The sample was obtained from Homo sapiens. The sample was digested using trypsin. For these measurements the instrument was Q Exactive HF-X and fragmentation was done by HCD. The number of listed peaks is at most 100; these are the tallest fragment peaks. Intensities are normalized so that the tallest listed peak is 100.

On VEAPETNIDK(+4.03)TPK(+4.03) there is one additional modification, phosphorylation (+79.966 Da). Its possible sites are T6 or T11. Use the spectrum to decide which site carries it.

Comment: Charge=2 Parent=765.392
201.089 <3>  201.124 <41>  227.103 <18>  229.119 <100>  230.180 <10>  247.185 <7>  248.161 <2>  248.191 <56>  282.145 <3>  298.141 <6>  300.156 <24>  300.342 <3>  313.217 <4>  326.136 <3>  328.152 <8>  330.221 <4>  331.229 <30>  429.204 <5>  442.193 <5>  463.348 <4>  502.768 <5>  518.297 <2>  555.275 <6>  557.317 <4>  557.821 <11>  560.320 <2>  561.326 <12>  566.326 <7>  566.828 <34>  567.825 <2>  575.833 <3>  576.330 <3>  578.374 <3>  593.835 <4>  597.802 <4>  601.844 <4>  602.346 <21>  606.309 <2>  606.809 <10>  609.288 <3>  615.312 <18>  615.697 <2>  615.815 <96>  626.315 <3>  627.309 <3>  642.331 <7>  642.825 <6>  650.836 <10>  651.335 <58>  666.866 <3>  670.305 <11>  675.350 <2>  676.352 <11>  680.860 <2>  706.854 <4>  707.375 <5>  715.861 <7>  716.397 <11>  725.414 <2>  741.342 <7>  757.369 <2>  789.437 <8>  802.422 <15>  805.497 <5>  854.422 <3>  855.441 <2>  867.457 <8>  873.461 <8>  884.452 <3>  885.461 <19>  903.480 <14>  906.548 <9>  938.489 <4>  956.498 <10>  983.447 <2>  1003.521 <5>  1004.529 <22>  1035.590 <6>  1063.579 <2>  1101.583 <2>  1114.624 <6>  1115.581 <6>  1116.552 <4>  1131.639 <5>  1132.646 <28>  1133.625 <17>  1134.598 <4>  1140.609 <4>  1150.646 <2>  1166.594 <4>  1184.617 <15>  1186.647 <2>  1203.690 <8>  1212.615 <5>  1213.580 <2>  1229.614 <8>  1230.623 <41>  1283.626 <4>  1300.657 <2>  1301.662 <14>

What is seen for y4+ at 561.326, y5+ at 676.352 and y7+ at 903.480 fits T11 and does not fit T6. T11 is the modified position, so the peptide reads VEAPETNIDK(+4.03)T(+79.97)PK(+4.03).

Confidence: 0.99
Identified fragments:
- int EA, 201.09
- a2+, 201.12
- int PE, 227.10
- b2+, 229.12
- y2-H2O+, 230.18
- y2+, 248.19
- b3-H2O+, 282.15
- int EAP, 298.14
- b3+, 300.16
- int PET, 328.15
- y3-H3PO4+, 331.23
- y3+, 429.20
- int PETN, 442.19
- y4-H3PO4+, 463.35
- y8++, 502.77
- y9-H3PO4++, 518.30
- int PETNI, 555.28
- y4+, 561.33
- y10-H3PO4++, 566.83
- y5-H3PO4+, 578.37
- y11-H3PO4++, 602.35
- y10-H2O++, 606.81
- b6-H2O+, 609.29
- y10++, 615.82
- y11-H2O++, 642.33
- y11-NH3++, 642.83
- y11++, 651.34
- y12-H3PO4++, 666.87
- int PETNID, 670.31
- y5+, 676.35
- y12-H2O++, 706.85
- y12++, 715.86
- precursor-H3PO4++, 716.40
- b7+, 741.34
- y6+, 789.44
- y7-H3PO4+, 805.50
- b8+, 854.42
- y7+, 903.48
- y8-H3PO4+, 906.55
- y8+, 1004.53
- y9-H3PO4+, 1035.59
- b10+, 1101.58
- y9-NH3+, 1116.55
- y10-H3PO4+, 1132.65
- b11-H3PO4+, 1184.62
- y11-H3PO4+, 1203.69
- y10-H2O+, 1212.62
- y10+, 1230.62
- y11+, 1301.66